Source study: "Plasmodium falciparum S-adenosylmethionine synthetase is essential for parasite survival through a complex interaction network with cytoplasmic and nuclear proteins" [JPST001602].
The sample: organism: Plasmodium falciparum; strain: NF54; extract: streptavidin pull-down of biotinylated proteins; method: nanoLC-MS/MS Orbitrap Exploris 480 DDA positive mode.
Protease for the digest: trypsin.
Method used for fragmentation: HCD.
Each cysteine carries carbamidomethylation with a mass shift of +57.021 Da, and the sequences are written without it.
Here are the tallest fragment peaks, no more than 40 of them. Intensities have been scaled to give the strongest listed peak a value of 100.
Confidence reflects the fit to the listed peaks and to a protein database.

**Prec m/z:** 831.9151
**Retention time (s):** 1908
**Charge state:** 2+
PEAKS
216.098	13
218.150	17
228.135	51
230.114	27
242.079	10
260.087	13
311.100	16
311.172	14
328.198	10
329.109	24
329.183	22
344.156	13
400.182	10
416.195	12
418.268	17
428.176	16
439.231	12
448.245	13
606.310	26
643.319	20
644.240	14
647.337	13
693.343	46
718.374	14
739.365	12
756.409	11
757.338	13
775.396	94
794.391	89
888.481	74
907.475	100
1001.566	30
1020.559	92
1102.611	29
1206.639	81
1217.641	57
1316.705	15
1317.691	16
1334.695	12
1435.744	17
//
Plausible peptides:
1. N[+0.9840]GSSVDTLLGANDSALK (confidence 0.98)
Calculated mass: 1661.8108 Da; Precursor error: +2.9 ppm; Explained intensity: 35%; Bond coverage: 10 of 16; Precursor neutral mass: 1661.816 Da
Fragment ions: 775.396 is y8, 888.481 is y9, 1217.641 is y12, 1001.566 is y10, 1102.611 is y11, 329.109 is b4-H2O, 418.268 is y4, 428.176 is b5-H2O, 1316.705 is y13, 718.374 is y7, 757.338 is b8-H2O, 260.087 is b3, 647.337 is y6, 242.079 is b3-H2O